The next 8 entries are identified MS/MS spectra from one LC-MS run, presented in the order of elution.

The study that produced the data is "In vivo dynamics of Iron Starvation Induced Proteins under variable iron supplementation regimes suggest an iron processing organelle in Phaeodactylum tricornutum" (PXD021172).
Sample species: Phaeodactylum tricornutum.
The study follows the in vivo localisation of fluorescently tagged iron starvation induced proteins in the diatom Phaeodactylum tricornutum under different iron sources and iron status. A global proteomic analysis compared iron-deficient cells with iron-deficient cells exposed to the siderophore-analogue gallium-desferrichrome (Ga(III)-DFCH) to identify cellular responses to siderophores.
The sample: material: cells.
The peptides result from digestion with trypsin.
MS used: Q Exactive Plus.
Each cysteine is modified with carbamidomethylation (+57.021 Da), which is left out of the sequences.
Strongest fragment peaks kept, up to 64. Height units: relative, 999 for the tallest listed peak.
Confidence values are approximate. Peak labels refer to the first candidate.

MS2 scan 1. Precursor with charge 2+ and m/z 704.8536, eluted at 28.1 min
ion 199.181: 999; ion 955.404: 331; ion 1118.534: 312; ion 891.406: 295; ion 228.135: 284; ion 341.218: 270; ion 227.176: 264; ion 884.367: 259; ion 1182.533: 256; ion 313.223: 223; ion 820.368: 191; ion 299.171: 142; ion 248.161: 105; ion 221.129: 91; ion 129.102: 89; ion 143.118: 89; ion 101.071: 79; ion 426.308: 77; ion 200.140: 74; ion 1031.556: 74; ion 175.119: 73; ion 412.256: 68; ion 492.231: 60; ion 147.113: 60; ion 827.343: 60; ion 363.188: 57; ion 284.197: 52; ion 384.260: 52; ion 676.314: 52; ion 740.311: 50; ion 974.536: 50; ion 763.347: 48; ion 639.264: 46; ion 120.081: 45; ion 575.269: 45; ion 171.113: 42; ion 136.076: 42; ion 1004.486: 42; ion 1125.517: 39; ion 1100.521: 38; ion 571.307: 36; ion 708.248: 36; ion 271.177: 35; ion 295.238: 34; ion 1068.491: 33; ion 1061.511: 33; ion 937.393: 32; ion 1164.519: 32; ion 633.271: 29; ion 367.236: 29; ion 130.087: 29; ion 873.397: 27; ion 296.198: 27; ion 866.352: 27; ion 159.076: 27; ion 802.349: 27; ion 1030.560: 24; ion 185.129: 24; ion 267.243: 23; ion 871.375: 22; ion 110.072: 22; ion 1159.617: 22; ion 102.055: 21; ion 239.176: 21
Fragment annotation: 102.055 = imm E | 129.102 = y1-H2O | 130.087 = y1-NH3 | 143.118 = internal IG-CO | 147.113 = y1 | 171.113 = internal IG | 185.129 = internal IA | 199.181 = a2 | 227.176 = b2 | 228.135 = internal IGG | 248.161 = y2 | 284.197 = b3 | 299.171 = internal GGIA | 313.223 = a4 | 341.218 = b4 | 363.188 = y3 | 492.231 = y4 | 575.269 = y5-CH4SO | 639.264 = y5 | 676.314 = y6-CH4SO | 740.311 = y6 | 763.347 = y7-CH4SO | 820.368 = y8-CH4SO | 827.343 = y7 | 866.352 = y8-H2O | 884.367 = y8 | 891.406 = y9-CH4SO | 937.393 = y9-H2O | 955.404 = y9 | 1004.486 = y10-CH4SO | 1061.511 = y11-CH4SO | 1068.491 = y10 | 1118.534 = y12-CH4SO | 1125.517 = y11 | 1164.519 = y12-H2O | 1182.533 = y12
Candidate: IIGGIAGSTM(+15.99)EDTK
Chance of being right: 0.99
Molecular formula: C58H101N15O23S
Theoretical neutral mass: 1407.6915 Da

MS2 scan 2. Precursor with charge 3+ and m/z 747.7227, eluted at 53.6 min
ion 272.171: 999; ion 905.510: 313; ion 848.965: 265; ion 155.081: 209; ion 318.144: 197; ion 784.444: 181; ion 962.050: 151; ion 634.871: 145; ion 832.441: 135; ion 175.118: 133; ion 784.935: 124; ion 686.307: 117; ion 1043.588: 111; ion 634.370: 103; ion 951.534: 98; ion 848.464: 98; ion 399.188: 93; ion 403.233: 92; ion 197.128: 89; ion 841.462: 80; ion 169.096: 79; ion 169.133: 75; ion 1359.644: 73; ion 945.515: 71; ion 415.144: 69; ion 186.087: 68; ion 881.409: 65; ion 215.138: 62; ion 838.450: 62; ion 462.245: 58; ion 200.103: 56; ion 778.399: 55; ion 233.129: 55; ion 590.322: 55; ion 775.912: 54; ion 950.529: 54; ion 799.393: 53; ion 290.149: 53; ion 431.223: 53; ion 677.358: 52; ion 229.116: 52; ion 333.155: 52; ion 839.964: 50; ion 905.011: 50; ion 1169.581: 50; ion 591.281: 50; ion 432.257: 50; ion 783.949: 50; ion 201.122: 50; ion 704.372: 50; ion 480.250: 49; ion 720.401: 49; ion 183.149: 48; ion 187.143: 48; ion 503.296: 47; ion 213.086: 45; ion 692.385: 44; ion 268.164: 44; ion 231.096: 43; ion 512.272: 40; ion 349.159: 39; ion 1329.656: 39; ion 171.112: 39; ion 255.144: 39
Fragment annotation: 169.133 = a2 | 175.118 = y1 | 197.128 = b2 | 255.144 = y2-NH3 | 268.164 = b3 | 272.171 = y2 | 349.159 = internal PGGH | 399.188 = internal PATE | 415.144 = internal PDSD | 462.245 = internal PGGHI | 480.250 = b10 2+ | 512.272 = internal PATEI | 686.307 = y6 | 799.393 = y7 | 1169.581 = y10
Candidate: VPATEIPGGHIELQLPDSDPR
Chance of being right: 0.90
Molecular formula: C98H157N27O33
Theoretical neutral mass: 2240.1437 Da

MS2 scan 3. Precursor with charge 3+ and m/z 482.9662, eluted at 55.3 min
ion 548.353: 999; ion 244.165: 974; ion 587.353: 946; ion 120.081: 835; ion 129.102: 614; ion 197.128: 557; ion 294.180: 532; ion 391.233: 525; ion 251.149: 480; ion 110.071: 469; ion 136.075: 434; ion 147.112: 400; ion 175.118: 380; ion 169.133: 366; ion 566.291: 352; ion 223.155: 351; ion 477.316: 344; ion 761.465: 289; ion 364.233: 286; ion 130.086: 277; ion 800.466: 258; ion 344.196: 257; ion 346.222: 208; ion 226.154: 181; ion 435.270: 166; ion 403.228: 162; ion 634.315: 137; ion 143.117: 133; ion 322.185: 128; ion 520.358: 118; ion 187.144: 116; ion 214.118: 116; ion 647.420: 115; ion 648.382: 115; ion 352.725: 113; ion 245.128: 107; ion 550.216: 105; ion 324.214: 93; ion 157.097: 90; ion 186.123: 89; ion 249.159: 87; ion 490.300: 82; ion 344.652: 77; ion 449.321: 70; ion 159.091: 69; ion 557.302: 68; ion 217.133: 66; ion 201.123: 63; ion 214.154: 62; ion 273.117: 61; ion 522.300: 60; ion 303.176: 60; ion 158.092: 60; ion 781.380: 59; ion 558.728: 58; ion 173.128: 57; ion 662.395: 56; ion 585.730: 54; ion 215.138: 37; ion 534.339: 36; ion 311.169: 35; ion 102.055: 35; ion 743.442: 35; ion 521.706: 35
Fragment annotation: 110.071 = imm H | 120.081 = imm F | 129.102 = y1-H2O | 130.086 = y1-NH3 | 147.112 = y1 | 157.097 = internal VG | 169.133 = internal VP-CO | 197.128 = internal VP | 214.118 = internal VGG | 217.133 = internal FP-CO | 223.155 = a2 | 226.154 = y2-H2O | 244.165 = y2 | 245.128 = internal FP | 251.149 = b2 | 294.180 = y5 2+ | 311.169 = internal GGVP | 324.214 = b6 2+ | 344.196 = internal PVF | 346.222 = b3-H2O | 352.725 = b7 2+ | 364.233 = b3 | 391.233 = y3 | 449.321 = a4 | 477.316 = b4 | 490.300 = y4 | 520.358 = a5 | 548.353 = b5 | 587.353 = y5 | 647.420 = b6 | 743.442 = y7 | 761.465 = b8 | 800.466 = y8
Candidate: HILIAVGGVPVFPK
Chance of being right: 0.99
Molecular formula: C71H115N17O15
Theoretical neutral mass: 1445.8759 Da

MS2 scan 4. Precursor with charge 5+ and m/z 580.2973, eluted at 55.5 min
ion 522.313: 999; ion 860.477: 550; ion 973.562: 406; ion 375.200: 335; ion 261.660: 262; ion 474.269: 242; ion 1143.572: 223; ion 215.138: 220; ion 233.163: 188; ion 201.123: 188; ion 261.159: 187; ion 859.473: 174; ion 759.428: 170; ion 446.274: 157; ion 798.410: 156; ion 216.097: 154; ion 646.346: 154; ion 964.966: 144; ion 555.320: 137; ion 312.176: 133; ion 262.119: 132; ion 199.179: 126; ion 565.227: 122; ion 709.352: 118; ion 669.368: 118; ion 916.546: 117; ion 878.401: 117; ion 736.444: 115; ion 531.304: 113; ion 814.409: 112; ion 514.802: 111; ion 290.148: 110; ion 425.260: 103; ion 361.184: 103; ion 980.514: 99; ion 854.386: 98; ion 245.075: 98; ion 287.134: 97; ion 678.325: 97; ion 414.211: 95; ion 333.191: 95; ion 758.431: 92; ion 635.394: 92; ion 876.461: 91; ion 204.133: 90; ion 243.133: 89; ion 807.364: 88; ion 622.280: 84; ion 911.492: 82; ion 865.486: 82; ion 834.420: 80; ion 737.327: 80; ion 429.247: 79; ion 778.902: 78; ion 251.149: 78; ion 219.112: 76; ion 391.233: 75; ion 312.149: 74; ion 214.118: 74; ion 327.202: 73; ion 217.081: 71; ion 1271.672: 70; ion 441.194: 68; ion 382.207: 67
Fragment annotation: 233.163 = a2 | 261.159 = b2 | 261.660 = y4 2+ | 312.176 = y2 | 327.202 = internal NVI | 361.184 = internal FNV | 375.200 = b3 | 391.233 = internal VKY | 425.260 = y3 | 441.194 = internal EPVD | 446.274 = a4 | 474.269 = b4 | 522.313 = y4 | 635.394 = y5 | 736.444 = y6 | 778.902 = y13 2+ | 834.420 = y14-NH3 2+ | 865.486 = y7 | 964.966 = y16 2+ | 980.514 = y8 | 1143.572 = y9 | 1271.672 = y10
Candidate: IFNVIGEPVDEQGEVKYDETLPIHR
Chance of being right: 0.99
Molecular formula: C130H201N33O42
Theoretical neutral mass: 2896.4607 Da

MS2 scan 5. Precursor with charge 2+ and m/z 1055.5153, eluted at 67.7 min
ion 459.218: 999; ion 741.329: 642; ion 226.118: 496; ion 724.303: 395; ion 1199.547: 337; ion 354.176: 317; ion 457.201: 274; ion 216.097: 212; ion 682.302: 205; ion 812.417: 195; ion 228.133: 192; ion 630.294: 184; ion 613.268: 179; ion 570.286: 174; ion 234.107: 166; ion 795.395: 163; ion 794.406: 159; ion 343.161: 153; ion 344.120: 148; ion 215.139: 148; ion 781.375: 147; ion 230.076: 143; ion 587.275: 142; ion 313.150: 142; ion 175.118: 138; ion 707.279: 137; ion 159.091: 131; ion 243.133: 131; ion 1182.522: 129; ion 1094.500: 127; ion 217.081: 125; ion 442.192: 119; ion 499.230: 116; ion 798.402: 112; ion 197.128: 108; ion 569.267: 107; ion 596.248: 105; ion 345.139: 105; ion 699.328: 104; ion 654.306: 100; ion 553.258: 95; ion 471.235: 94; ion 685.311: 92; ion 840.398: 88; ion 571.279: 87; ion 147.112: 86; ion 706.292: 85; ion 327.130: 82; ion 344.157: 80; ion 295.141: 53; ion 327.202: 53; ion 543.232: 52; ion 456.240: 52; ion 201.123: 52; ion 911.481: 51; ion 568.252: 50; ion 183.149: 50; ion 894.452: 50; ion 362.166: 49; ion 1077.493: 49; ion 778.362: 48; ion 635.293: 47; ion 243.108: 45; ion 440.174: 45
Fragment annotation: 159.091 = imm W | 197.128 = internal VP | 215.139 = a2 | 216.097 = y2-H2O | 217.081 = y2-NH3 | 226.118 = internal QP | 228.133 = internal IN | 230.076 = internal ND | 234.107 = y2 | 243.108 = internal NQ | 243.133 = b2 | 295.141 = internal PTN-H2O | 313.150 = internal PTN | 327.202 = internal NLV | 343.161 = internal IND | 344.120 = internal NDN | 344.157 = y3-H2O | 345.139 = y3-NH3 | 354.176 = internal QPQ | 362.166 = y3 | 442.192 = y4-NH3 | 456.240 = internal IIND | 457.201 = internal INDN | 459.218 = y4 | 499.230 = internal PTNW | 543.232 = internal NWNQ | 569.267 = y5-H2O | 587.275 = y5 | 613.268 = internal PTNWN | 682.302 = b6-NH3 | 699.328 = b6 | 741.329 = internal PTNWNQ | 794.406 = b7-H2O | 812.417 = b7 | 894.452 = b8-NH3 | 911.481 = b8 | 1182.522 = y10-NH3 | 1199.547 = y10
Candidate: EIINDNLVPTNWNQPQQS
Chance of being right: 0.90
Molecular formula: C91H140N26O32
Theoretical neutral mass: 2109.0127 Da

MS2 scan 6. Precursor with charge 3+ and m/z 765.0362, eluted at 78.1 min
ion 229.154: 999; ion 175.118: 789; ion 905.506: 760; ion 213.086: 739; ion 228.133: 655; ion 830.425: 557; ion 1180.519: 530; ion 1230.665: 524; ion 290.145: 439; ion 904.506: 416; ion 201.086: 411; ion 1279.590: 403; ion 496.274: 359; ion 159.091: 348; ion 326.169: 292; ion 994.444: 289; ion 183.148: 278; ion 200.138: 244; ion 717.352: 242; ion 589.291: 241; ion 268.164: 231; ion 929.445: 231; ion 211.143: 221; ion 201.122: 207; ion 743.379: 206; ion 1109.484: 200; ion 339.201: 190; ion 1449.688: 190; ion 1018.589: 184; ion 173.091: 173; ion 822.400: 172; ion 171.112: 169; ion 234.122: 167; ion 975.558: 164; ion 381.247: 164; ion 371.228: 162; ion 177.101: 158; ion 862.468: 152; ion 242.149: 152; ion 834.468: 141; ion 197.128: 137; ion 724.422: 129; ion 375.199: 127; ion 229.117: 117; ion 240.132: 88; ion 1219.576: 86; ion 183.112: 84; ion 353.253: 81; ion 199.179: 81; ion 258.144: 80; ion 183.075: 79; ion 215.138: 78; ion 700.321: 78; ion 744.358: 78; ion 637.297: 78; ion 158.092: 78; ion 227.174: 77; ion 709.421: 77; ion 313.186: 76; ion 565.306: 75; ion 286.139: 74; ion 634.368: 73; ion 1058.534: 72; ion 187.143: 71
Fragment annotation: 158.092 = y1-NH3 | 159.091 = imm W | 175.118 = y1 | 290.145 = y2 | 313.186 = internal LQA | 371.228 = internal KLE | 589.291 = y5 | 700.321 = y6-NH3 | 717.352 = y6 | 743.379 = b6-H2O | 744.358 = b6-NH3 | 830.425 = y7 | 929.445 = b7-H2O | 1058.534 = y9
Candidate: QFKLEDWQCDILQAIDDR
Chance of being right: 0.90
Molecular formula: C100H153N27O33S
Theoretical neutral mass: 2292.0845 Da

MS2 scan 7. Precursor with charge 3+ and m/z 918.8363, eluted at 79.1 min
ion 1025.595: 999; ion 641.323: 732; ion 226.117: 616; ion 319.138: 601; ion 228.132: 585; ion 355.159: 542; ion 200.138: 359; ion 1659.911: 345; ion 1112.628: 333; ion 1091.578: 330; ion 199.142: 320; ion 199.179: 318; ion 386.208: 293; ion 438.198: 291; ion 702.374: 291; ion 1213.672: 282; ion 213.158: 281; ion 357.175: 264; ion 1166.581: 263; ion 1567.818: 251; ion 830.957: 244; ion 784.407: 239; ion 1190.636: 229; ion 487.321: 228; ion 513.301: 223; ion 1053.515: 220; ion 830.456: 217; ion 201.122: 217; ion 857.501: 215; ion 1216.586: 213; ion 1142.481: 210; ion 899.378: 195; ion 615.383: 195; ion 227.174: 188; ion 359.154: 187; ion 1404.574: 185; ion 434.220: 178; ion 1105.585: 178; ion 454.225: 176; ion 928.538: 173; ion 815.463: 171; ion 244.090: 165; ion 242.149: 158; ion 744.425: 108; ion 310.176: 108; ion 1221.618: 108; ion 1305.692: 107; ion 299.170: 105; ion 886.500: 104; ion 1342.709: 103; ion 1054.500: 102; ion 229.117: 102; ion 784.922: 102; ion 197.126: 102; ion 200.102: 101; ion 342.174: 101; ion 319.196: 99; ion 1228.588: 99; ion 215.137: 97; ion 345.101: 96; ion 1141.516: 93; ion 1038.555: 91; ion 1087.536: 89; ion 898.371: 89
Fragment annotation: 199.142 = b2 | 355.159 = internal PQE | 357.175 = internal LDQ | 359.154 = internal QET | 487.321 = y4 | 513.301 = y9 2+ | 615.383 = y5 | 702.374 = b6 | 744.425 = y6 | 784.407 = y14 2+ | 815.463 = b7 | 857.501 = y7 | 886.500 = b8 | 928.538 = y8 | 1025.595 = y9 | 1091.578 = y20-H2O 2+ | 1112.628 = y10 | 1213.672 = y11 | 1342.709 = y12 | 1567.818 = y14
Candidate: VVLDQFLASTLPQETSPALEQLQVK
Chance of being right: 0.99
Molecular formula: C124H204N30O40
Theoretical neutral mass: 2753.4851 Da
Probable second peptide in the scan: NGFIDFGWDSFDDATK, 2+, precursor 917.90. Ions: 319.138 = b3 | 319.196 = y3 | 434.220 = y4 | 898.371 = y8

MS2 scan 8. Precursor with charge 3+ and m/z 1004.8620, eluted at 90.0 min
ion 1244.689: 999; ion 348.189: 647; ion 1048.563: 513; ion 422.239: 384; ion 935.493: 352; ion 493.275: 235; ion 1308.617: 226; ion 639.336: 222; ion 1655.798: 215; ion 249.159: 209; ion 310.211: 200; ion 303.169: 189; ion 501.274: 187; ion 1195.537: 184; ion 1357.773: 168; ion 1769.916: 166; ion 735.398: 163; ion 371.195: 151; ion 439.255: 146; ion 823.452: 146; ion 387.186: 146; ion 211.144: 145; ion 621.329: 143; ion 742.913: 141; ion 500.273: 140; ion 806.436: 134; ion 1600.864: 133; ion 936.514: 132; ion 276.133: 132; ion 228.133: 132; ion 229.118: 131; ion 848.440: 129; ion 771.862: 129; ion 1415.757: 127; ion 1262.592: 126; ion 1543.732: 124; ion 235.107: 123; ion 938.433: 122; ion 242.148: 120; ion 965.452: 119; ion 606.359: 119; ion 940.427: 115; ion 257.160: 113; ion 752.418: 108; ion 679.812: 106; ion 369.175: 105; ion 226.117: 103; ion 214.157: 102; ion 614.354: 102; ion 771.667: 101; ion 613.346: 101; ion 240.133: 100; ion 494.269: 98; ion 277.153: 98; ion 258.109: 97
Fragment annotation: 211.144 = internal LP | 229.118 = internal LD | 235.107 = internal AY | 242.148 = internal LQ | 249.159 = internal YL-CO | 257.160 = y2-H2O | 258.109 = internal QE | 276.133 = internal FQ | 277.153 = internal YL | 310.211 = internal LPV | 348.189 = b3 | 422.239 = y3 | 439.255 = internal PVLE | 493.275 = y4 | 606.359 = y5 | 639.336 = internal PVLEAE | 735.398 = y6 | 771.862 = b13 2+ | 806.436 = y7 | 935.493 = y8 | 1048.563 = y9 | 1244.689 = y11 | 1357.773 = y12 | 1655.798 = b14
Candidate: IAYLQELDAMHQELLPVLEAELAFQK
Chance of being right: 0.90
Molecular formula: C138H218N32O41S
Theoretical neutral mass: 3011.5678 Da